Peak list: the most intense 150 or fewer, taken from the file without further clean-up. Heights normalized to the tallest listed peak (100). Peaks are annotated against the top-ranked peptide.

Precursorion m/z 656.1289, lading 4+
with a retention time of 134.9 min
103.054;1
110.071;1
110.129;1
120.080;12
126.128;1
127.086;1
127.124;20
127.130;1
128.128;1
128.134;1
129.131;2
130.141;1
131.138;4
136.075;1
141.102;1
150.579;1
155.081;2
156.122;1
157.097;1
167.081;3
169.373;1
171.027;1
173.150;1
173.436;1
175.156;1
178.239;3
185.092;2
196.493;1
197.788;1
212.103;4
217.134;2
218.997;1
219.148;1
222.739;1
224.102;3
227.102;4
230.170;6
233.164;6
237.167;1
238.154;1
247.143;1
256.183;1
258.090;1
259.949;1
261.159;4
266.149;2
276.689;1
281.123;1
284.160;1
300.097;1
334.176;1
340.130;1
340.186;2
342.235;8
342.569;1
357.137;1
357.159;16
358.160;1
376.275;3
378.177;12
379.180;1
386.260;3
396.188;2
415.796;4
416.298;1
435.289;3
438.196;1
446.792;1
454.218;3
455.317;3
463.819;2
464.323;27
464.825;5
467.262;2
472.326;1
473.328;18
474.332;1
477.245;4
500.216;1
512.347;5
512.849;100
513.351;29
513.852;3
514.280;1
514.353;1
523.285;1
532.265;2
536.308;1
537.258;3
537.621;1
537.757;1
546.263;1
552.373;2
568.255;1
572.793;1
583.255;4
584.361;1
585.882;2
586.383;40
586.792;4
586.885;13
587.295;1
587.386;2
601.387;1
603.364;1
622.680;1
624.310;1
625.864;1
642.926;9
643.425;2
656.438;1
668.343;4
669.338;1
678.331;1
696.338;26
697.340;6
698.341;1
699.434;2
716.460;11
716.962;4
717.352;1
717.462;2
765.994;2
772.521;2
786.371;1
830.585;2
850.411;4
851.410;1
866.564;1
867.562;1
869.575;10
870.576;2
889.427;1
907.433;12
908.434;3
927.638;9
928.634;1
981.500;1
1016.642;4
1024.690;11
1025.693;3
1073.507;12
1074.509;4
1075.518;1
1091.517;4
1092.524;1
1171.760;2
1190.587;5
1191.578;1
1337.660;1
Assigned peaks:
376.275,y1 +K[+229.1629]
473.328,y2 +P
237.167,y2++
830.585,y3 +K[+229.1629]
415.796,y3++
927.638,y4 +P
464.323,y4++
1024.690,y5 +P
512.849,y5++
342.235,y5+++
1171.760,y6 +F
586.383,y6++
642.926,y7++ +I
716.460,y8++ +F
765.994,y9++ +V
258.090,b2 +C[+57.0215]P
357.159,b3 +V
583.255,b5 +PE
696.338,b6 +I
850.411,b8 +PG
907.433,b9 +G
1091.517,b11 +PS
1190.587,b12 +V
1337.660,b13 +F
455.317,y2-H2O
678.331,b6-H2O
889.427,b9-H2O
1073.507,b11-H2O
668.343,a6
127.086,internal-PG-CO
155.081,internal-PG
157.097,internal-PS-CO
167.081,internal-PS-H2O
185.092,internal-PS
212.103,internal-PGG
219.148,internal-VF-CO
227.102,internal-PE
233.164,internal-FI-CO
247.143,internal-VF
261.159,internal-FI
266.149,internal-PSV-H2O
284.160,internal-PSV
334.176,internal-SVF
340.186,internal-PEI
396.188,internal-PGGPS
536.308,internal-PVPEI
552.373,internal-PPK[+229.1629]
699.434,internal-FPPK[+229.1629]
120.080,imm. F
230.170,cleaved tag
126.128,reporter ion
127.124,reporter ion
127.130,reporter ion
128.128,reporter ion
128.134,reporter ion
129.131,reporter ion
130.141,reporter ion
131.138,reporter ion
342.569,y5+++ 13C
358.160,b3 13C
416.298,y3++ 13C
464.825,y4++ 13C
474.332,y2 13C
513.351,y5++ 13C
513.852,y5++ 13C2
514.353,y5++ 13C3
586.885,y6++ 13C
587.386,y6++ 13C2
643.425,y7++ 13C
697.340,b6 13C
698.341,b6 13C2
716.962,y8++ 13C
717.462,y8++ 13C2
851.410,b8 13C
908.434,b9 13C
928.634,y4 13C
1025.693,y5 13C
1074.509,b11-H2O 13C
1075.518,b11-H2O 13C2
1092.524,b11 13C
Sequence: C[+57.0215]PVPEIPGGPSVFIFPPK[+229.1629]PK[+229.1629] (prob. 99%)
Modifications: carbamidomethylation on C1, a TMT 6/10/11-plex tag on K18 and a TMT 6/10/11-plex tag on K20
Molecular formula: C120[13C]8H199N25[15N]2O29S
Intensity explained: 81%
Backbone bonds with an ion: 15 of 19
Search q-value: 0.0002
Neutral mass: 2620.486 Da

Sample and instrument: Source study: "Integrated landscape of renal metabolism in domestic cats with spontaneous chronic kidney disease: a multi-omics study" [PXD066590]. The sample material stems from Felis catus. Recorded for this sample: material: kidney medulla. Digestion of the proteins employed trypsin. Instrument of acquisition: Orbitrap Fusion Lumos.